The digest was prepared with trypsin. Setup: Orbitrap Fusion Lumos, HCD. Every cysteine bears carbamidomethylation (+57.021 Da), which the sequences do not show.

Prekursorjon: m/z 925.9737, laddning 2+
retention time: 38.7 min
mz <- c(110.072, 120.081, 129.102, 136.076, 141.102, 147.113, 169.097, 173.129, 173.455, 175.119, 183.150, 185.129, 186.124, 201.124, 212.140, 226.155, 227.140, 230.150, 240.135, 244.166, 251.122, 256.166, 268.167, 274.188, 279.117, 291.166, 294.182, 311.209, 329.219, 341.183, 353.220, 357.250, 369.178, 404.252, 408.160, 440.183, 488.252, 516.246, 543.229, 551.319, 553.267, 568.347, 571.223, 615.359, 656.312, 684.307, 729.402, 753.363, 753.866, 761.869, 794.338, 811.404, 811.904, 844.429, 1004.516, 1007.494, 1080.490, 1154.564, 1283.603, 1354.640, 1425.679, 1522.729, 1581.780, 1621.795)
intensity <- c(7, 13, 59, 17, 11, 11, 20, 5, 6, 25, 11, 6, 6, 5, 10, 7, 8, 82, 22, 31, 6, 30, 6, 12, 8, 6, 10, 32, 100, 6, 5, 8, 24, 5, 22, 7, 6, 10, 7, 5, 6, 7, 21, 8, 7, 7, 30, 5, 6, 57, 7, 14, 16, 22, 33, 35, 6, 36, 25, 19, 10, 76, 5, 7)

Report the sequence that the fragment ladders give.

The neutral mass calculated from the precursor m/z 925.9737 and charge 2+ is 1849.933 Da.

The y series is read from the C-terminus and starts from water plus a proton (19.018):
y1 175.119: +156.101 = R
y2 274.188: +99.069 = V
y 615.359: +341.171 = an unresolved gap
y 729.402: +114.043 = N
y 844.429: +115.027 = D
y 1007.494: +163.065 = Y
y 1154.564: +147.070 = F
y 1283.603: +129.039 = E
y 1354.640: +71.037 = A
y 1425.679: +71.039 = A
y 1522.729: +97.050 = P
y 1621.795: +99.066 = V
Delta mass, final y ion to intact peptide (MH+): 229.15 = a gap that could be K + T

From the N-terminus, the b series, with one proton (1.007) as its origin:
b2 230.150: +229.143 = a gap that could be K + T
b3 329.219: +99.069 = V
b 568.347: +239.128 = an unresolved gap

So far the sequence reads [gap 229.143]VPAAEFYDN[gap 341.171]VR, with masses in place of the unread parts.

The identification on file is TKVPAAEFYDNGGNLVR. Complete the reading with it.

The gap of 229.143 is TK, calculated 229.143.
The gap of 341.171 is GGNL, calculated 341.170.
Total: 1849.932 Da calculated, 1849.933 Da from the precursor.

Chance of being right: 0.99
Matched peaks: y1 = 175.119; y2 = 274.188; y6 = 615.359; y7 = 729.402; y8 = 844.429; y9 = 1007.494; y10 = 1154.564; y11 = 1283.603; y12 = 1354.640; y13 = 1425.679; y14 = 1522.729; y14++ = 761.869; y15 = 1621.795; y15++ = 811.404; b2 = 230.150; b3 = 329.219; b6 = 568.347; y14-NH3++ = 753.363; b2-H2O = 212.140; b3-H2O = 311.209; b6-NH3 = 551.319; b10-NH3++ = 553.267; int(PA-CO) = 141.102; int(PA) = 169.097; int(PAA) = 240.135; int(VPA) = 268.167; int(PAAE) = 369.178; int(EFY) = 440.183; int(PAAEF) = 516.246; immonium F = 120.081; immonium Y = 136.076; y14-NH3++ isotope = 753.866; y15++ isotope = 811.904